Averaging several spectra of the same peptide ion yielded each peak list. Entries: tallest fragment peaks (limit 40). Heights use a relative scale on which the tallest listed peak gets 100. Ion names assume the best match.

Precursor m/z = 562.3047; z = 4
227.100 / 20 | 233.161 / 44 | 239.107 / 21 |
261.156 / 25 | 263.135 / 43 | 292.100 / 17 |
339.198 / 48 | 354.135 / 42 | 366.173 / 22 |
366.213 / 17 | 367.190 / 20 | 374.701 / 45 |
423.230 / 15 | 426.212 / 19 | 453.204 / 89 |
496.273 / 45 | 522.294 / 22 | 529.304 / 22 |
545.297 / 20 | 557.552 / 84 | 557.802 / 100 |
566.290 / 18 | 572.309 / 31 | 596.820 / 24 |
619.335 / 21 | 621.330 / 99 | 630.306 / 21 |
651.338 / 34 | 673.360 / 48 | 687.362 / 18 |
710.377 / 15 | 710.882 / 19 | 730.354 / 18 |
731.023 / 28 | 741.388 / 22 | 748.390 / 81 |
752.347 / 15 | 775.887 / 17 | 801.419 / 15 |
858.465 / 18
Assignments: 366.173 y6-NH3++ | 366.213 b4-H2O | 367.190 b4-NH3 | 374.701 y6++ | 423.230 y3 | 496.273 y8++ | 522.294 y4 | 557.802 prec-H2O++++ | 619.335 y10++ | 651.338 y5 | 730.354 y6-H2O | 741.388 b7-H2O | 748.390 y6 | 858.465 y14++
ID: QVGVFLDLHFVN(deam)KPEVFTR [0.55] / Q(deam)VGVFLDLHFVNKPEVFTR [0.35]

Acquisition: The origin of the sample is Zea mays. The spectra were recorded with CID fragmentation.